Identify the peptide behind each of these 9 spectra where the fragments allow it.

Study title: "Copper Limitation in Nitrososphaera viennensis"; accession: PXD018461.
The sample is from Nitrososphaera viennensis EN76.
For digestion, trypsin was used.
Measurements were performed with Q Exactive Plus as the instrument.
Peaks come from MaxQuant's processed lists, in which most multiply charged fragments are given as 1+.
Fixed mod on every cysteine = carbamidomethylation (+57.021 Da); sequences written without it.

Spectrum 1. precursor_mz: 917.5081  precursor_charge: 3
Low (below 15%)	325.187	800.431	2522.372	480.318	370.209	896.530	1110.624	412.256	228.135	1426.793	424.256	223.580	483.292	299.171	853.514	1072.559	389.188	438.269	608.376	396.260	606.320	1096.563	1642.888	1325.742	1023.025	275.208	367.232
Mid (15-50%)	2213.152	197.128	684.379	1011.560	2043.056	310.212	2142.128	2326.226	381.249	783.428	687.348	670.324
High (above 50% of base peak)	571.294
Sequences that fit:
1. AGVPVIAVSNSDNVTSKVDLVIPANNR with an M+1 precursor, probability 90%
PTMs: none | Monoisotopic mass: 2748.4770 Da | Protein's organism: Nitrososphaera viennensis
What each peak is: 197.128 VP internal | 228.135 b3 | 310.212 PVI internal | 325.187 b4 | 381.249 PVIA internal | 396.260 a5 | 424.256 b5 | 480.318 PVIAV internal | 571.294 y5 | 608.376 b7 | 684.379 y6 | 896.530 y8 | 1011.560 y9 | 1110.624 y10 | 1325.742 y12 | 1426.793 y13 | 2043.056 y19 | 2142.128 y20 | 2213.152 y21 | 2326.226 y22 | 2522.372 y24

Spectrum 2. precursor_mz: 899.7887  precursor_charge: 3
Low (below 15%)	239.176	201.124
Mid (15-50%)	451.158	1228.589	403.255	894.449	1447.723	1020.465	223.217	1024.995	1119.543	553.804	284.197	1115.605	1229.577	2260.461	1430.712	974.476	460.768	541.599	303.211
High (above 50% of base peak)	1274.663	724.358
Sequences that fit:
1. QSDHSAN[+0.9840]ALLVIPEDADDLFTLRR, probability 50%
2. Q[+0.9840]SDHSANALLVIPEDADDLFTLRR, probability 10%
What each peak is, taking the likeliest candidate: 403.255 y6 2+ | 451.158 b4-NH3 | 460.768 y7 2+ | 553.804 y9 2+ | 724.358 y12 2+ | 1020.465 b10-H2O | 1115.605 y20 2+ | 1119.543 b11-H2O | 1430.712 y12-NH3 | 1447.723 y12

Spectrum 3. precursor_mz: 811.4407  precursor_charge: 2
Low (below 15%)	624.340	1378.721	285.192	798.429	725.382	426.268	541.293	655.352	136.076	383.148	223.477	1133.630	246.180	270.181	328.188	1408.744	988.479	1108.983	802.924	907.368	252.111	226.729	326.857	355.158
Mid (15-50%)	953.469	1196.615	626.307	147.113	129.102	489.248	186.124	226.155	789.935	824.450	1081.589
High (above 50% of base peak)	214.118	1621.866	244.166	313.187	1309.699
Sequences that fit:
1. [+43.0058]-GIVLDKEVVHGGMPK, probability 85%
PTMs: carbamylation on the N-terminus | Monoisotopic mass: 1620.8658 Da | Protein's organism: Nitrososphaera viennensis
What each peak is: 129.102 y1-H2O | 147.113 y1 | 186.124 a2 | 214.118 b2 | 226.155 y2-H2O | 244.166 y2 | 252.111 HGG internal | 285.192 a3 | 313.187 b3 | 328.188 VLD internal | 383.148 HGGM internal | 426.268 b4 | 489.248 y5 | 541.293 b5 | 624.340 b12 2+ | 626.307 y6 | 655.352 y12 2+ | 725.382 y7 | 798.429 b7 | 802.924 parent-NH3 2+ | 824.450 y8 | 953.469 y9 | 1081.589 y10 | 1133.630 b10 | 1196.615 y11 | 1309.699 y12 | 1378.721 b13 | 1408.744 y13 | 1621.866 parent

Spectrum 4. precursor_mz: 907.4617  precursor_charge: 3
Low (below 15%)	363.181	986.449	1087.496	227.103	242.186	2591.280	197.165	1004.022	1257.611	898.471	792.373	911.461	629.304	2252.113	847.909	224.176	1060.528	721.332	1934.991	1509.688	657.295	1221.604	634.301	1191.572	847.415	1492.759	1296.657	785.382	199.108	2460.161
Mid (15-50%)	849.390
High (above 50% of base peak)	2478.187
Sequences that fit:
1. KLPEMDALKLAHDAVTHGASGVDMGR with an M+1 precursor, probability 99%
PTMs: none | Monoisotopic mass: 2718.3582 Da | Protein's organism: Nitrososphaera viennensis
What each peak is: 199.108 PE-CO internal | 224.176 b2-H2O | 227.103 PE internal | 242.186 b2 | 363.181 y3 | 629.304 y13 2+ | 634.301 y6 | 657.295 PEMDAL internal | 721.332 y7 | 785.382 b7 | 792.373 y8 | 847.415 y17 2+ | 849.390 y9 | 898.471 b8 | 911.461 y18 2+ | 986.449 y10 | 1087.496 y11 | 1257.611 y13 | 1509.688 y15 | 1934.991 y19 | 2252.113 y22 | 2460.161 y24-H2O | 2478.187 y24 | 2591.280 y25

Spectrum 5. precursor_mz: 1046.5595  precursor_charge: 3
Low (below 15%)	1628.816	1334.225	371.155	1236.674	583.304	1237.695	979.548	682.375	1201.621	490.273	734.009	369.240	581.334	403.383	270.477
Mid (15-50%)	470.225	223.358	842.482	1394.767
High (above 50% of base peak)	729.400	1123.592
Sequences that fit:
1. SDPAVIVIDDRANYVISALSGHLGGANALAR with an M+2 precursor, probability 90%
PTMs: none | Monoisotopic mass: 3134.6473 Da | Protein's organism: Nitrososphaera viennensis
What each peak is: 371.155 b4 | 470.225 b5 | 490.273 y10 2+ | 583.304 b6 | 682.375 b7 | 729.400 y8 | 842.482 y9 | 979.548 y10 | 1123.592 y12 | 1236.674 y13 | 1628.816 b15

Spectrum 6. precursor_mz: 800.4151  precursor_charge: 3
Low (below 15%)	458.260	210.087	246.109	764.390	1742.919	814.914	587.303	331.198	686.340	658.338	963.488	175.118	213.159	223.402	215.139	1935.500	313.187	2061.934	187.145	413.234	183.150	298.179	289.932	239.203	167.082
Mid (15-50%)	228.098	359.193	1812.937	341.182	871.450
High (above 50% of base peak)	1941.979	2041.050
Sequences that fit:
1. [+43.0058]-TTLVEAITGVWTSAHSEELRR, probability 40%
What each peak is: 175.118 y1 | 187.145 TL-CO internal | 213.159 LV internal | 215.139 TL internal | 228.098 b2-H2O | 246.109 b2 | 331.198 a3 | 341.182 b3-H2O | 359.193 b3 | 458.260 b4 | 587.303 b5 | 658.338 b6 | 686.340 y11 2+ | 764.390 y13 2+ | 814.914 y14 2+ | 871.450 y15 2+ | 1812.937 y16 | 1941.979 y17 | 2041.050 y18

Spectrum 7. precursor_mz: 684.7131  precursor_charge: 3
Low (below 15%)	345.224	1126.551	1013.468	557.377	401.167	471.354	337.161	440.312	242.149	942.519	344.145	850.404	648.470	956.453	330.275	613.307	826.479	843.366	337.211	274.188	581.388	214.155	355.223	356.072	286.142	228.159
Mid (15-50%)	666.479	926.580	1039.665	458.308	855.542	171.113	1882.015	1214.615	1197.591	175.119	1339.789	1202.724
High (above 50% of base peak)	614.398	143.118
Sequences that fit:
1. GIDDIAQHYLAK[+42.0106]AGVLAVR, probability 90%
PTMs: acetylation on K12 | Monoisotopic mass: 2051.1164 Da | Protein's organism: Nitrososphaera viennensis
What each peak is: 143.118 a2 | 171.113 b2 | 175.119 y1 | 214.155 AK[+42.0106]-CO internal | 242.149 AK[+42.0106] internal | 274.188 y2 | 286.142 b3 | 337.161 AQH internal | 344.145 IDD internal | 345.224 y3 | 401.167 b4 | 458.308 y4 | 557.377 y5 | 614.398 y6 | 826.479 y15 2+ | 850.404 b8 | 855.542 y8 | 926.580 y9 | 1013.468 b9 | 1039.665 y10 | 1126.551 b10 | 1197.591 b11 | 1202.724 y11 | 1339.789 y12 | 1882.015 y17

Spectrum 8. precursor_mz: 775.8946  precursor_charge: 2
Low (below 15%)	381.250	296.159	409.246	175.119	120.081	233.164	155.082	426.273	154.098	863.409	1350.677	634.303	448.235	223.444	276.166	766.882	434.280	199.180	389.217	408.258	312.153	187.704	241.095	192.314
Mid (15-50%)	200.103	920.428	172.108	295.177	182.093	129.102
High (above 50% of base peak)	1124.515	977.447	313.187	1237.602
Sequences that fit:
1. QAIIFGGGTAGEMAAR with an M+1 precursor, probability 99%
PTMs: none | Monoisotopic mass: 1548.7719 Da | Protein's organism: Nitrososphaera viennensis
What each peak is: 120.081 imm(F) | 172.108 a2 | 175.119 y1 | 182.093 b2-H2O | 200.103 b2 | 295.177 b3-H2O | 296.159 b3-NH3 | 313.187 b3 | 408.258 b4-H2O | 409.246 b4-NH3 | 426.273 b4 | 448.235 y4 | 634.303 y6 | 766.882 parent-NH3 2+ | 863.409 y9 | 920.428 y10 | 977.447 y11 | 1124.515 y12 | 1237.602 y13 | 1350.677 y14

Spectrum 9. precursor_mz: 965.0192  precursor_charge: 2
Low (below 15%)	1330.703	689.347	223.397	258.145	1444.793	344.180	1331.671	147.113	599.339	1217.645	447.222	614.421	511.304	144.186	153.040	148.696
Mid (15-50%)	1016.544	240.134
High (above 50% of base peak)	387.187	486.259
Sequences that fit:
1. [+43.0058]-TIEVLNSIAQKIEGNEK, probability 90%
PTMs: carbamylation on the N-terminus | Monoisotopic mass: 1928.0215 Da | Protein's organism: Nitrososphaera viennensis
What each peak is: 147.113 y1 | 240.134 b2-H2O | 258.145 b2 | 387.187 b3 | 447.222 y4 | 486.259 b4 | 599.339 b5 | 689.347 y6 | 1016.544 y9 | 1330.703 y12